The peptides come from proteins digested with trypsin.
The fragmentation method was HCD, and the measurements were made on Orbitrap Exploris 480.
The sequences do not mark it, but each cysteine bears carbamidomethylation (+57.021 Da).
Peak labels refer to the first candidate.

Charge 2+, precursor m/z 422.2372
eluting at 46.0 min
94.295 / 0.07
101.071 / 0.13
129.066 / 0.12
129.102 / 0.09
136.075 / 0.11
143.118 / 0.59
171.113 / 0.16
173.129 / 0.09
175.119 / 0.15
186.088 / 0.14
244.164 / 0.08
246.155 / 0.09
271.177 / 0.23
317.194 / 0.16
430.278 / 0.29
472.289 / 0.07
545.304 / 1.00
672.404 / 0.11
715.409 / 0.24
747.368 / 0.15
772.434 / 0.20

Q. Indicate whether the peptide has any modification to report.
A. No modification to report.

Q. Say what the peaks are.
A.
175.119  y1 +R
246.155  y2 +A
317.194  y3 +A
430.278  y4 +L
545.304  y5 +D
715.409  y7 +GI
772.434  y8 +G
129.066  b2 +AG
186.088  b3 +G
101.071  a2
143.118  int. GI-28
171.113  int. GI

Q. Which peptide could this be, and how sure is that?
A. AGGIDLAAR, very strong, 99%

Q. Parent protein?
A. Protein sleepless (BV898_13895, A0A1W0W9L5, Hypsibius exemplaris), residues 64 to 72.